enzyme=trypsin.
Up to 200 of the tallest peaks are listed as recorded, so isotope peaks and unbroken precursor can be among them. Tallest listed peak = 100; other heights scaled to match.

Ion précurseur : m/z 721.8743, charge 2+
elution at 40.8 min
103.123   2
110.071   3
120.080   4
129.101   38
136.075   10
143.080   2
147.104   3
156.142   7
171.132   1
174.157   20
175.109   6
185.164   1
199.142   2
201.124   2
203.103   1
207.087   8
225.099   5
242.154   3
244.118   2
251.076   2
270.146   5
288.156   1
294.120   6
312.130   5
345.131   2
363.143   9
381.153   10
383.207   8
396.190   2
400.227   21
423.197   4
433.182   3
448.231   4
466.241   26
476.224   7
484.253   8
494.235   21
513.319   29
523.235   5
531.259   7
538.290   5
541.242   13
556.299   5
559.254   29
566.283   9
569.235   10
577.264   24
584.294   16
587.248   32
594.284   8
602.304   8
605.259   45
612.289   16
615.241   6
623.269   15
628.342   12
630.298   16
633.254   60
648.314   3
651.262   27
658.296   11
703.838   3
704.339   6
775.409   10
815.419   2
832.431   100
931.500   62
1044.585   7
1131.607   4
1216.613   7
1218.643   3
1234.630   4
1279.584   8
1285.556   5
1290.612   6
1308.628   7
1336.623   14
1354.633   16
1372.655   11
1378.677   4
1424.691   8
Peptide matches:
1. AH(+15.99)SSIVGFDLPQR | 0.75
2. none of these | 0.25
Neutral mass: 1441.734 Da
Fragment matches: 110.071 imm(H), 120.080 imm(F), 207.087 b2-H2O, 225.099 b2, 270.146 internal-SSI-H2O, 288.156 internal-SSI, 294.120 b3-H2O, 312.130 b3, 381.153 b4-H2O, 383.207 y3-NH3, 400.227 y3, 494.235 b5-H2O, 513.319 y4, 628.342 y5, 775.409 y6, 832.431 y7, 931.500 y8, 1044.585 y9, 1131.607 y10, 1218.643 y11